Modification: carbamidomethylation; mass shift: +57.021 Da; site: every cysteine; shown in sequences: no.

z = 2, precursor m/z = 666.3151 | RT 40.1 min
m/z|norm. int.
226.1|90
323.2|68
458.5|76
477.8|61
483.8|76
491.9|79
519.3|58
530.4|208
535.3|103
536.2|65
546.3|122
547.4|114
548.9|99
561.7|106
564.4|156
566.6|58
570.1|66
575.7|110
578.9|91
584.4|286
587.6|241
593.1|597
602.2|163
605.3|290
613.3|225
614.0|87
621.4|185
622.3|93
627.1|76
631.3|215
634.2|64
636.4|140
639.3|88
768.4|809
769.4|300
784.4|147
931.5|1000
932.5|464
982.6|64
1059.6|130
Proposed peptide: ASNKYYRVSDE
Estimated confidence: confident
Close rivals: -
Modifications: none; Theoretical neutral mass: 1330.6153 Da; Mass error: +0.2 ppm; Matched intensity: 60%; Protein's organism: Schizosaccharomyces pombe; Observed mass: 1330.616 Da; Order taken from the database: A1-S2, R7-V8, S9-D10
Matched peaks:
605.3 → y5
768.4 → y6
931.5 → y7
1059.6 → y8
530.4 → y8(2+)
587.6 → y9(2+)
564.4 → b5
982.6 → b8
491.9 → b8(2+)
593.1 → b10(2+)
546.3 → b5-H2O
769.4 → y6 iso1
932.5 → y7 iso1

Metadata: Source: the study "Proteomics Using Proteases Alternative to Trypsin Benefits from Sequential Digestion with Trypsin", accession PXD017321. The sample derives from Schizosaccharomyces pombe OY26. Note that the data were acquired on LTQ Orbitrap Elite with CID fragmentation. The fragment scans are low resolution (about ±0.5 m/z).